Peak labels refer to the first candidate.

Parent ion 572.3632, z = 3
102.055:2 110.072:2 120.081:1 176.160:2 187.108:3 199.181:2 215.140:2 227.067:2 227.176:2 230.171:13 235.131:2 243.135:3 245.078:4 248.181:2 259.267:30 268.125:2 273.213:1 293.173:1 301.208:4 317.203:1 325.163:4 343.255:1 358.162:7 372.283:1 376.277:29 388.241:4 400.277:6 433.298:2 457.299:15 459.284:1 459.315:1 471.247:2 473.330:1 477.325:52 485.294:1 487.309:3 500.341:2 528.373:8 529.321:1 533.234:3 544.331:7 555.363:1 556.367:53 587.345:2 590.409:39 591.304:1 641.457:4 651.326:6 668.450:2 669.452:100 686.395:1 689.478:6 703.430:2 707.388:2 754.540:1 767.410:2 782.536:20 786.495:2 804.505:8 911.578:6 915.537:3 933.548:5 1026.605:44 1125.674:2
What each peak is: 102.055 = immonium E, 199.181 = internal-LI-28, 215.140 = internal-LT, 227.067 = internal-ED-18, 227.176 = internal-LI, 230.171 = intact tag, 243.135 = internal-IE, 245.078 = internal-ED, 273.213 = a1, 301.208 = b1, 358.162 = internal-IED, 372.283 = a2, 376.277 = y1, 400.277 = b2, 457.299 = b3, 459.315 = y2-18, 471.247 = internal-LIED, 477.325 = y2, 528.373 = a4, 556.367 = b4, 590.409 = y3, 641.457 = a5, 669.452 = b5, 689.478 = y4, 754.540 = a6, 782.536 = b6, 786.495 = y5-18, 804.505 = y5, 911.578 = b7, 915.537 = y6-18, 933.548 = y6, 1026.605 = b8, 1125.674 = b9
First choice: (+229.16)-AVGVLIEDVLTK(+229.16) [confident, 99%]
Formula: C73[13C]8H141N15[15N]2O22; Theoretical neutral mass: 1714.0646 Da; Precursor mass error: +1.8 ppm; Bond coverage: 11 of 11; Protein: Aerobic glycerol-3-phosphate dehydrogenase (glpD, P18158); Protein's organism: Bacillus subtilis; Order not fixed by the main ion series: none

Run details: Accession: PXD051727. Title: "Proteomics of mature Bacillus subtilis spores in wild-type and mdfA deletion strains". Derived from Bacillus subtilis PY79. Conditions of this sample: strain: PY79; material: mature spores; extract: high pH reversed-phase peptide fraction; fraction: 5. The digest was prepared with trypsin. The mass spectrometer used for acquisition was Orbitrap Fusion.